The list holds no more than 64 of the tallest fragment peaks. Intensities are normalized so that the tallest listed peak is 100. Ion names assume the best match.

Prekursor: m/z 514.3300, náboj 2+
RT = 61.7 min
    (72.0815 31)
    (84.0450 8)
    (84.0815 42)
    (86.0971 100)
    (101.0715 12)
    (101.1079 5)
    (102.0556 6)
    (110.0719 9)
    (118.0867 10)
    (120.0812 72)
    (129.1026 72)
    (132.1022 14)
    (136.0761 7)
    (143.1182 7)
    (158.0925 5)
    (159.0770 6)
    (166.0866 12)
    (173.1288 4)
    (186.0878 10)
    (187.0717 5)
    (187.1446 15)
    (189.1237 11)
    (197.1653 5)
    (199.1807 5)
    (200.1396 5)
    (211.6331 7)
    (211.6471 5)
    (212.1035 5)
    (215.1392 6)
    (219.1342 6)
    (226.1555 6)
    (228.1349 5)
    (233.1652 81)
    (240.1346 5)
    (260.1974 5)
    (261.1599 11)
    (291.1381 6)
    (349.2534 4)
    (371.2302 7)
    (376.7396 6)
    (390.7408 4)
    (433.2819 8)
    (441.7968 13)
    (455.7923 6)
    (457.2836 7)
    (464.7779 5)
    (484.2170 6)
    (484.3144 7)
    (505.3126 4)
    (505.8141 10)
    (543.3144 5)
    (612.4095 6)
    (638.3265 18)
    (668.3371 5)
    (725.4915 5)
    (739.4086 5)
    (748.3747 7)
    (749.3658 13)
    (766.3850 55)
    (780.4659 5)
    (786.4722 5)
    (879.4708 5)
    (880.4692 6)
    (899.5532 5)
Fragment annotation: 118.0867 y1; 189.1237 y2; 786.4722 y7; 899.5532 y8; 371.2302 b3; 612.4095 b5; 725.4915 b6; 455.7923 b8++; 101.1079 a1; 505.8141 p-NH3++; 484.3144 internal LEKI; 72.0815 immonium V; 84.0450 immonium E-H2O; 84.0815 immonium K-NH3; 86.0971 immonium L/I; 102.0556 immonium E
Call: KLEKIINAV
Assignment confidence: 99%
Molecular formula: C47H86N12O13 | Precursor mass error: +1.7 ppm | Share of listed intensity explained: 31% | Backbone bonds with an ion: 7 of 8 | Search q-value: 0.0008 | Neutral mass: 1026.645 Da | Residues the ladder does not order: K4-I5

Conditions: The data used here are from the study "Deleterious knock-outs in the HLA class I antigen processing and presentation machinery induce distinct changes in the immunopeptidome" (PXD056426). The sample was prepared from Homo sapiens. Sample conditions: strain: HAP1; material: cultured cells; extract: HLA class I immunopeptides (W6/32 immunoprecipitation). Digestion enzyme: none used. The fragmentation method was HCD, and the measurements were made on Q Exactive HF.